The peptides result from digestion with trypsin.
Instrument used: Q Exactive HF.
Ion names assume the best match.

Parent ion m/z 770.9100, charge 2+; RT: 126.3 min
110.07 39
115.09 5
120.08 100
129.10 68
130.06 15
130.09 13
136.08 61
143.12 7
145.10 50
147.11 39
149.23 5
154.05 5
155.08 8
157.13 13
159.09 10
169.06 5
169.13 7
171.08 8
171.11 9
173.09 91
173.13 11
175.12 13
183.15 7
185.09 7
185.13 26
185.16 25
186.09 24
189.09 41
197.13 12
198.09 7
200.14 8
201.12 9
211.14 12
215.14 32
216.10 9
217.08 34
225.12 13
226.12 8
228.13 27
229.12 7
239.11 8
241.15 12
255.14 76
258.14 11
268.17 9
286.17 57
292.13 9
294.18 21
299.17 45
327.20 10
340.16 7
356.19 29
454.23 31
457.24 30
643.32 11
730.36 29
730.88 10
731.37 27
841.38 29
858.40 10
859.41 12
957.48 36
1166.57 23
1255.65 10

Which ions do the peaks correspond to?
y2 255.14; y3 356.19; y4 457.24; y5 643.32; y6 730.36; y7 858.40; y8 957.48; y11 1255.65; b2 173.09; b3 286.17; y7-NH3 841.38; y10-H2O 1166.57; b2-H2O 155.08; b3-H2O 268.17; b5-NH3 454.23; a2 145.10; internal AL-CO 157.13; internal AL 185.13; internal AN 186.09; internal NL-CO 200.14; internal QS 216.10; internal NL 228.13; internal TH 239.11; internal LAN 299.17; internal NLV 327.20; internal TTH 340.16; imm(H) 110.07; imm(W) 159.09

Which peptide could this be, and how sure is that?
TALANLVQSWTTHV
Match probability: 99%

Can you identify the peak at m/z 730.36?
The annotation at m/z 730.36 is y6, which stands for the last 6 residues (SWTTHV), charge 1+.